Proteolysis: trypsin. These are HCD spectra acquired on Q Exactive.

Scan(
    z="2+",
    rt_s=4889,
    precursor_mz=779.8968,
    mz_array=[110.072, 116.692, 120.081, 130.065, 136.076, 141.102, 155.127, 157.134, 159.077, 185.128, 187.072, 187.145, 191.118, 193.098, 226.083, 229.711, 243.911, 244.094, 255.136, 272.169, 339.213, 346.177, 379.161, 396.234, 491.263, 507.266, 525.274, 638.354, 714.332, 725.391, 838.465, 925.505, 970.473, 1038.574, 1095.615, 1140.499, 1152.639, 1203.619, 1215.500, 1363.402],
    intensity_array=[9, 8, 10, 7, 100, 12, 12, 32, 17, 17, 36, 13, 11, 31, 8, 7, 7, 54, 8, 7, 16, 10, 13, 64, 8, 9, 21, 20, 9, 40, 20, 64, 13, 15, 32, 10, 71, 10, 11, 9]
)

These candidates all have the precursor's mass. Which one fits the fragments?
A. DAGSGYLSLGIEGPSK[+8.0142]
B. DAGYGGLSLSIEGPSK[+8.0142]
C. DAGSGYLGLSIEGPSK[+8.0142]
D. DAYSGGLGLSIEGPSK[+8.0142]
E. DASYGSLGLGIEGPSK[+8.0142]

DAGYGGLSLSIEGPSK[+8.0142], labeled B. How many b and y ions does each candidate match? 7 for A, 13 for B, 9 for C, 8 for D and 6 for E.

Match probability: 99%
Ions assigned: {"136.076": "immonium Y", "155.127": "y1", "159.077": "a2", "187.072": "b2", "226.083": "b3-H2O", "244.094": "b3", "339.213": "y3", "396.234": "y4", "507.266": "y5-H2O", "525.274": "y5", "638.354": "y6", "725.391": "y7", "838.465": "y8", "925.505": "y9", "1038.574": "y10", "1095.615": "y11", "1152.639": "y12"}